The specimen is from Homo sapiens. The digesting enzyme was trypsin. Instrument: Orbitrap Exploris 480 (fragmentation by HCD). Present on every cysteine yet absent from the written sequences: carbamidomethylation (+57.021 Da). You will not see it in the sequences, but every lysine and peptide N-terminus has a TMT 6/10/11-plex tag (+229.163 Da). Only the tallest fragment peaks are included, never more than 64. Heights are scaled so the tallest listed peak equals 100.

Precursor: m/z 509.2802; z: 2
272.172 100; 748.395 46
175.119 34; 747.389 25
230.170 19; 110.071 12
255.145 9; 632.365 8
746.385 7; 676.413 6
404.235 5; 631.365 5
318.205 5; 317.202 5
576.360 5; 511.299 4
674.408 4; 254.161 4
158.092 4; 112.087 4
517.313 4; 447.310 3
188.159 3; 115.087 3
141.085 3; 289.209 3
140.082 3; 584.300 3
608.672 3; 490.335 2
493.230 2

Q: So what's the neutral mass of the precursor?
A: The m/z less the proton mass (1.00728), all multiplied by 2, is 1016.546 Da.

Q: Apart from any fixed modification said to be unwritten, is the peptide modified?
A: No.

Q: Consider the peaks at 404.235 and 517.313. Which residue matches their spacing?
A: Here the gap is 113.078, a match for leucine or isoleucine (L/I) with its residue mass of 113.084.

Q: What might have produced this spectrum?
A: SSLNDPR, very high

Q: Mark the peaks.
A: 272.172 is y2; 175.119 is y1; 230.170 is whole tag; 255.145 is y2-NH3; 746.385 is b5; 404.235 is b2; 631.365 is b4; 317.202 is b1; 254.161 is y2-H2O; 158.092 is y1-NH3; 112.087 is imm. R-NH3; 517.313 is b3; 289.209 is a1